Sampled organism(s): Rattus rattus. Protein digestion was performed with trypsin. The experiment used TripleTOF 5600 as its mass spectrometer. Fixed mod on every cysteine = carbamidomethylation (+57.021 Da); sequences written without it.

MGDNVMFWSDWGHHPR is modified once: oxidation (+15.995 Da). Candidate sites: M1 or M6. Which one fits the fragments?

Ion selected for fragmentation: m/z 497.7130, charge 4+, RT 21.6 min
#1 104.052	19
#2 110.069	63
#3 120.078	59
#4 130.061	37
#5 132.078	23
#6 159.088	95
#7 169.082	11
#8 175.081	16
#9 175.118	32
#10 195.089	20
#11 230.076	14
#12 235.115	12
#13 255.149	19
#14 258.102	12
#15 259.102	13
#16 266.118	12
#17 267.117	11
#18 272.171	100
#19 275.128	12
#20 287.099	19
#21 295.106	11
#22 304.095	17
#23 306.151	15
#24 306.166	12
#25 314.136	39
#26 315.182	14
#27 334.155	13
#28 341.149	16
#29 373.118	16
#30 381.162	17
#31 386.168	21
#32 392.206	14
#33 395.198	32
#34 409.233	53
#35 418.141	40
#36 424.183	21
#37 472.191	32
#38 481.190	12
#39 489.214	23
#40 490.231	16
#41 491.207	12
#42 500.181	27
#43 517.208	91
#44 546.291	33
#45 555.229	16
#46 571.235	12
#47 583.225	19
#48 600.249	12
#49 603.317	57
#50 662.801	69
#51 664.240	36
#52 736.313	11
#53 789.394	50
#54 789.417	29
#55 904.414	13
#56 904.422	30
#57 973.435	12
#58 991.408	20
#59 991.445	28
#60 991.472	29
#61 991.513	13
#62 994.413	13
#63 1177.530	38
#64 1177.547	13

Modification site M6, peptide MGDNVM(ox)FWSDWGHHPR. The fragment evidence, b(3) at 304.095, b(4) at 418.141 and b(5) at 517.208, agrees with M6 but not with M1.

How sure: high
Annotated peaks: 104.052 is imm. M, 110.069 is imm. H, 175.118 is y(1), 195.089 is int. GH, 230.076 is int. DN, 255.149 is y(2)-17, 272.171 is y(2), 287.099 is int. GDN, 304.095 is b(3), 334.155 is int. FW, 386.168 is int. GDNV, 392.206 is y(3)-17, 395.198 is y(6)(2+), 409.233 is y(3), 418.141 is b(4), 481.190 is int. M(ox)FW, 489.214 is a(5), 491.207 is y(11)(3+), 500.181 is b(5)-17, 517.208 is b(5), 546.291 is y(4), 603.317 is y(5), 662.801 is y(10)(2+), 664.240 is b(6), 736.313 is y(11)(2+), 789.394 is y(6), 904.414 is y(7), 973.435 is y(8)-18, 991.445 is y(8), 994.413 is prec(2+), 1177.530 is y(9)